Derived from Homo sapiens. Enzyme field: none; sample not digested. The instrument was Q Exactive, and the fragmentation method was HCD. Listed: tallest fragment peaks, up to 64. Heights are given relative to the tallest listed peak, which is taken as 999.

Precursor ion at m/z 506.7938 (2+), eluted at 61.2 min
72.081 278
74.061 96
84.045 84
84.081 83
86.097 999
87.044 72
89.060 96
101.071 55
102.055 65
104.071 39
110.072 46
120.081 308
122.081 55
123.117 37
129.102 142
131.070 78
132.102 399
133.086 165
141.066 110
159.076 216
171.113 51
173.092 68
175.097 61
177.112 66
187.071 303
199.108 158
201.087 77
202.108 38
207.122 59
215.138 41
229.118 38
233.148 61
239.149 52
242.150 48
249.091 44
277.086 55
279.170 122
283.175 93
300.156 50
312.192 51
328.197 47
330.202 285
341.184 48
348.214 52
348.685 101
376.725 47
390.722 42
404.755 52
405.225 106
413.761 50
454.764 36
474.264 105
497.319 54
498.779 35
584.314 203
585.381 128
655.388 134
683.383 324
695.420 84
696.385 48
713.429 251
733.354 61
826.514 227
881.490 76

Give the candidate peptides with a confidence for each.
{"GELQRVPTL": "secure"}

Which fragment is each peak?
imm(V) at 72.081; imm(T) at 74.061; imm(E-H2O) at 84.045; imm(L/I) at 86.097; imm(Q) at 101.071; imm(E) at 102.055; y1 at 132.102; a2 at 159.076; int PT-CO at 171.113; b2 at 187.071; int PT at 199.108; y2-H2O at 215.138; y2 at 233.148; int LQ at 242.150; b3 at 300.156; y3-H2O at 312.192; y3 at 330.202; y6-H2O²⁺ at 348.214; b7²⁺ at 390.722; y7-H2O²⁺ at 404.755; y7²⁺ at 413.761; int LQRV at 497.319; b5 at 584.314; a6 at 655.388; b6 at 683.383; y6-H2O at 695.420; y6 at 713.429; y7 at 826.514; b8 at 881.490

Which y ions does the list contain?
y1, y2, y3, y6 and y7.